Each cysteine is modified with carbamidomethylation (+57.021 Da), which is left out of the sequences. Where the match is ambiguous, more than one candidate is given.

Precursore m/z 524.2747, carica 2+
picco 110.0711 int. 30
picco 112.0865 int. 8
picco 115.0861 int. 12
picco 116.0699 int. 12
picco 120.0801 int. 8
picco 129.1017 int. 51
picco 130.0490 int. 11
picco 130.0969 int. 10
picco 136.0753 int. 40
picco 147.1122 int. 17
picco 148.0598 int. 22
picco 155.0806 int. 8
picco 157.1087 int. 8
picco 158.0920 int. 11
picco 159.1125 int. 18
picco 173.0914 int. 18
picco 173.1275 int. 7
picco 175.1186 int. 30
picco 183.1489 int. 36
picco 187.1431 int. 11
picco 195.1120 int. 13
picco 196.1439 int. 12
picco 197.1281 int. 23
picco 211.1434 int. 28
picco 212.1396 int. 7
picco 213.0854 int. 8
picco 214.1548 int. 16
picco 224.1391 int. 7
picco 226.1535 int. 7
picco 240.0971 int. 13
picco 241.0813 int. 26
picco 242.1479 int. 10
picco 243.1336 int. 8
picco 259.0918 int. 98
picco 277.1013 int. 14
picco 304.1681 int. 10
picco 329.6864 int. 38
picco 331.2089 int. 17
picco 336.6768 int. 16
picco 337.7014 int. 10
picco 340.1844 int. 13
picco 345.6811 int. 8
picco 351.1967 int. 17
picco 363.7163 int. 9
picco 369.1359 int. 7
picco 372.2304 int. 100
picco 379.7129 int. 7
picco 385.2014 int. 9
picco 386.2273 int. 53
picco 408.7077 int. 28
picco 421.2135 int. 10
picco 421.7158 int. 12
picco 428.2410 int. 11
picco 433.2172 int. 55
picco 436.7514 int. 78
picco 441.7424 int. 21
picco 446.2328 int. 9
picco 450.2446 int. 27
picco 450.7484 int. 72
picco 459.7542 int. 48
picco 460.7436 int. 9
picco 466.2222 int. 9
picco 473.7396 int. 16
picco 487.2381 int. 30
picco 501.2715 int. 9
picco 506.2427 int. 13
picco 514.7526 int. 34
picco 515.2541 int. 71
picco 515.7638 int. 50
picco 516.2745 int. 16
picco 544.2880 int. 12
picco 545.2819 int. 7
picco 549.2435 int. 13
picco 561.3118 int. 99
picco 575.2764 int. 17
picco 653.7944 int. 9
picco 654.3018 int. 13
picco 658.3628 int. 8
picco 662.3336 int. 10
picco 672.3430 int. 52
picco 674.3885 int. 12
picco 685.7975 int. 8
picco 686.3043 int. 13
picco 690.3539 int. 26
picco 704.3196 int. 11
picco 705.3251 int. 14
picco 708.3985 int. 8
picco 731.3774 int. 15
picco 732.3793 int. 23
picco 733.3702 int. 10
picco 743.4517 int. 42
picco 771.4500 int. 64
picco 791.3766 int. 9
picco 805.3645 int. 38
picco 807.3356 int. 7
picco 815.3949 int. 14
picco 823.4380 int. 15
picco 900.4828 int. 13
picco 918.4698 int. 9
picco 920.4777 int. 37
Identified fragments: R-NH3 immonium (112.0865); F immonium (120.0801); y1-H2O (130.0490); y1 (148.0598); y2-H2O (259.0918); y2 (277.1013); b5++ (329.6864); int. PLE (340.1844); b6++ (386.2273); b3 (433.2172); b7-H2O++ (441.7424); b7++ (450.7484); y4 (487.2381); parent-NH3++ (515.7638); b4-NH3 (544.2880); b4 (561.3118); b5 (658.3628); a6 (743.4517); b6 (771.4500); b7 (900.4828)
Peptide matches:
* RFEKPLEE, very strong
Molecular formula: C47H74N12O15
Precursor error: -4.6 ppm
Matched intensity: 33%
Observed mass: 1046.535 Da
Termini: one end was not made by the enzyme

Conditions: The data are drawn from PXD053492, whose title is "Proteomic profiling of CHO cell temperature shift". Material from Cricetulus griseus was analysed. Experimental condition: strain: CHO-K1 (monoclonal antibody producing); material: cells; medium: SFM-II; treatment: temperature shift to 31 °C. Proteins were subjected to digestion with trypsin. For these measurements the instrument was Orbitrap Eclipse and fragmentation was done by HCD.